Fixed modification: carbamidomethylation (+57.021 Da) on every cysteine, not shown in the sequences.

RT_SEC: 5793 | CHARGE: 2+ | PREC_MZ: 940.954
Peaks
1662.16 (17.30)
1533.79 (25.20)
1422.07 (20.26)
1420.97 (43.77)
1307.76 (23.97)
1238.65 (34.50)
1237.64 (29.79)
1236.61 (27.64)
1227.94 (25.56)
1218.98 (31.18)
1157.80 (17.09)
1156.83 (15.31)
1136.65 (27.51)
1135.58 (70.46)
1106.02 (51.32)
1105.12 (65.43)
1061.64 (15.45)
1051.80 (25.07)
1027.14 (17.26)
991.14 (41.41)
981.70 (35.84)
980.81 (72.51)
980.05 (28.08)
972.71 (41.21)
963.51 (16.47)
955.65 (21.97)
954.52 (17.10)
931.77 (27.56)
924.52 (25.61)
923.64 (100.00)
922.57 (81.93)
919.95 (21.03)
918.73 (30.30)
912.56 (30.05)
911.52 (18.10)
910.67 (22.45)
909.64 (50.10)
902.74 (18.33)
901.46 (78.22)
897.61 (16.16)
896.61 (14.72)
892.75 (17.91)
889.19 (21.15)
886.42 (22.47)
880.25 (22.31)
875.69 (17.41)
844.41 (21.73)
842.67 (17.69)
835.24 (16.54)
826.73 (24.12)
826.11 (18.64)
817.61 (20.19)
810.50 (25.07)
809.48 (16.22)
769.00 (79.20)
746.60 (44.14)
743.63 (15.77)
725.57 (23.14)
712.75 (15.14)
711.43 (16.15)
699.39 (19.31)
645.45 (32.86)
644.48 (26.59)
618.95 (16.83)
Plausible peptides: {"QVDGLMDAAAYTALLQNS": "98%"}
Elemental formula: C80H129N21O29S; Calculated mass: 1879.8986 Da; Share of listed intensity explained: 39%; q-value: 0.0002; From protein: Glycine cleavage system H protein (gcvH, Q1D7X3); Residues: 112-129; Taxon: Myxococcus xanthus
Assigned peaks: 644.48: b6 | 645.45: y6 | 746.60: y7 | 901.46: b9 | 909.64: y8 | 910.67: y8 M+1 | 954.52: b10-H2O | 955.65: b10-NH3 | 963.51: y9-NH3 | 972.71: b10 | 980.81: y9 | 981.70: y9 M+1 | 1051.80: y10 | 1135.58: b11 | 1136.65: b11 M+1 | 1236.61: b12 | 1237.64: y12 | 1307.76: b13 | 1420.97: b14 | 1422.07: b14 M+1 | 1533.79: b15

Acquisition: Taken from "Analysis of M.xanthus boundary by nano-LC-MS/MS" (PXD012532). The sample comes from Myxococcus xanthus DK 1622. Experimental condition: strain: DK1622; material: colony cells from interaction zone; medium: CTT agar (1.5%); pairing: wild type with wild type (non-boundary); genotype: wild type. The digesting enzyme was trypsin. Mass spectrometer: LTQ Orbitrap Velos. Fragmentation method: CID. Expect fragment mass errors of up to 0.5 m/z.